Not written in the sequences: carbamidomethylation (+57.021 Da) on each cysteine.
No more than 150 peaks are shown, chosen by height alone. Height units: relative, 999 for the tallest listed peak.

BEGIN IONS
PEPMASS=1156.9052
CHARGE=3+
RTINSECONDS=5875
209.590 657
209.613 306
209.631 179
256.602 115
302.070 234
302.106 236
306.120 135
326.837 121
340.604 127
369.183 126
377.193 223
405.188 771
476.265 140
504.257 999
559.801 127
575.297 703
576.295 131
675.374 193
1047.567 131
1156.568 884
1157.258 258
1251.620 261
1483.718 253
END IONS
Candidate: (-17.03)-QGHVVAVTGDGTNDAPALHEADIGLAMGIAGTEVAK (confidence 60%); or something else (confidence 40%)
Fragment annotation: [(675.37, "y7"), (1047.57, "y11"), (306.12, "b3"), (405.19, "b4"), (504.26, "b5"), (575.30, "b6"), (377.19, "a4"), (476.27, "a5"), (576.30, "b6 isotope")]

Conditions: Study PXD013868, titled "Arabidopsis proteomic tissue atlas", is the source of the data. The sample was sourced from Arabidopsis thaliana. Sample details: strain: Columbia-0; genotype: wild type. Digestion protease: trypsin. Run on Q Exactive HF, fragmented with HCD.